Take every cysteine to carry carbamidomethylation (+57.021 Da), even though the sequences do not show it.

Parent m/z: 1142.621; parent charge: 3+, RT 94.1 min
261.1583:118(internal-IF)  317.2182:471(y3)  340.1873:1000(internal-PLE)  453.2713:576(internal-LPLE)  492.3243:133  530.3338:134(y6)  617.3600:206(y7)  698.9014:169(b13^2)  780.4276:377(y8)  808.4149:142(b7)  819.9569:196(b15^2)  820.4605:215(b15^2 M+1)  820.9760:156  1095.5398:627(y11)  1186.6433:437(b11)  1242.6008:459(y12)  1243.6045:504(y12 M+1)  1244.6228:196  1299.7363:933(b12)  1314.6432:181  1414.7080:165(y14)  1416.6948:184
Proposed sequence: VIEESIHPPAILPLEIFITAFGEEYSGGVIGK
Conf.: fairly confident
Mods: none; Elemental formula: C161H249N35O47; Matched intensity: 89%; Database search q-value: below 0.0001; Protein: FAT atypical cadherin 1 (Fat1, A0A1L1SQU7); Location: 3560-3591; Protein's organism: Mus musculus

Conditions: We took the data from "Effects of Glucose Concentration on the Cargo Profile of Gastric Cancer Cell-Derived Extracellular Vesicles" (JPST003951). Organism(s): Mus musculus. Recorded for this sample: strain: GAN-KP gastric cancer cells; material: extracellular vesicles from conditioned medium. Enzyme: trypsin. Recorded on Q Exactive.